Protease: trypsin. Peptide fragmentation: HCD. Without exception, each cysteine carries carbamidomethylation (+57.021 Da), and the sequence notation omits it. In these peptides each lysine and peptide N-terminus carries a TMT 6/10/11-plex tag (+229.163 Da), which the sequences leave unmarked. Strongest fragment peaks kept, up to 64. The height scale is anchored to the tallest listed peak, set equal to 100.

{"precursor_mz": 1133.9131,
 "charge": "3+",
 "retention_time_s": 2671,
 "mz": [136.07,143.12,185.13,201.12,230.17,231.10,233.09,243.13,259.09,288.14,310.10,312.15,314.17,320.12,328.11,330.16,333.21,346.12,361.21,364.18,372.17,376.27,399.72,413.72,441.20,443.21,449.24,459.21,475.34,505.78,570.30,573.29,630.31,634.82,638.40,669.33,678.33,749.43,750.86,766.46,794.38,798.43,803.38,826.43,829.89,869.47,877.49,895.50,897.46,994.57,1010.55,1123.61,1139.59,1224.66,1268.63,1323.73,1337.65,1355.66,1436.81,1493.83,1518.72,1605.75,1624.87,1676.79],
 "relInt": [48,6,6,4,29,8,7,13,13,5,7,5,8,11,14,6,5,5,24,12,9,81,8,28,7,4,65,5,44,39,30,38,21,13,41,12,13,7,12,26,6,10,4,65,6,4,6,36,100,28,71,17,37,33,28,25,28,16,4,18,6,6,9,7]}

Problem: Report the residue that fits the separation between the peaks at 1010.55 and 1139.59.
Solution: The spacing of 129.04 matches glutamate (E), whose residue mass is 129.04.

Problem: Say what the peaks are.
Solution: 897.46 [b7]; 376.27 [y1]; 1010.55 [b8]; 826.43 [b6]; 136.07 [immonium Y]; 475.34 [y2]; 638.40 [y3]; 573.29 [b3]; 1139.59 [b9]; 895.50 [y5]; 1224.66 [y8]; 230.17 [tag ion]; 994.57 [y6]; 1268.63 [b10]; 1337.65 [b11-H2O]; 766.46 [y4]; 1323.73 [y9]; 361.21 [b1]; 630.31 [b4]; 1493.83 [y11]; 1123.61 [y7]; 1355.66 [b11]; 328.11 [EES-H2O internal]; 259.09 [EE internal]; 243.13 [LE internal]; 798.43 [a6]; 372.17 [LEE internal]; 1624.87 [y12]; 231.10 [TE internal]; 314.17 [ALE internal]; 749.43 [y4-NH3]; 1676.79 [b14]; 330.16 [VTE internal]; 1605.75 [b13]; 185.13 [AL internal]; 877.49 [y5-H2O]; 1518.72 [b12]; 312.15 [VTE-H2O internal]; 333.21 [a1]; 346.12 [EES internal]; 288.14 [VMG internal]; 459.21 [LEES internal]; 443.21 [ALEE internal]; 1436.81 [y10]; 869.47 [a7]; 201.12 [VT internal]

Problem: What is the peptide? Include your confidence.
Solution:
#1 MPDGPVALEESYSAVMGIVTEVEQYVK, 0.99

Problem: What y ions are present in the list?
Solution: y1, y2, y3, y4, y5, y6, y7, y8, y9, y10, y11 and y12.